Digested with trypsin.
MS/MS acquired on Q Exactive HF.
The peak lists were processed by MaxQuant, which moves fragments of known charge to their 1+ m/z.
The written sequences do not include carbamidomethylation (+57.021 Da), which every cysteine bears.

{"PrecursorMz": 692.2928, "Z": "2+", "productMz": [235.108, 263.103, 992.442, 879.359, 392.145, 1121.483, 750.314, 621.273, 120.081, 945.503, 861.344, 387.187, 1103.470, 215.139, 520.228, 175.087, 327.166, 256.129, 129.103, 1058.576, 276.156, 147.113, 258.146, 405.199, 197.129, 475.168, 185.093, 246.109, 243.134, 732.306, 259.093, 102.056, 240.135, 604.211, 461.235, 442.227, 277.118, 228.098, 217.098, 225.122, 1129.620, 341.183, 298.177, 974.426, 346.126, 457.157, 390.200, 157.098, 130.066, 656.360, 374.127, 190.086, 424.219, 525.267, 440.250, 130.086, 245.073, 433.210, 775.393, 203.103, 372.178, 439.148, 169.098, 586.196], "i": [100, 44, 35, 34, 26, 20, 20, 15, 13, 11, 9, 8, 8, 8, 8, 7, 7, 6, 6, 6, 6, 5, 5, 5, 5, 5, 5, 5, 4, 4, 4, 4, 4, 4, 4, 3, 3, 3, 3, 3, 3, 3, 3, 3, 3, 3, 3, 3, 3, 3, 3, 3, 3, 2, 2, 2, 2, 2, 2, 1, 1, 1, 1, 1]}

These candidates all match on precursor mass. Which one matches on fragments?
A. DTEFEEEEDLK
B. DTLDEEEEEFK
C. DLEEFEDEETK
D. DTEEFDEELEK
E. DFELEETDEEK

Choose E, DFELEETDEEK. b and y ions matched: 2 for A, 1 for B, 3 for C, 4 for D and 11 for E.

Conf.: confident
Ion assignments:
235.108: a2
263.103: b2
992.442: y8
879.359: y7
392.145: b3
1121.483: y9
750.314: y6
621.273: y5
120.081: Imm-F
861.344: y7-18
387.187: y3-18
1103.470: y9-18
215.139: internal EL-28
520.228: y4
129.103: y1-18
276.156: y2
147.113: y1
258.146: y2-18
405.199: y3
475.168: internal EETD
243.134: internal EL
732.306: y6-18
259.093: internal EE
102.056: Imm-E
277.118: internal FE
225.122: internal EL-18
974.426: y8-18
346.126: internal ETD
390.200: internal FEL
130.086: y1-17
372.178: internal ELE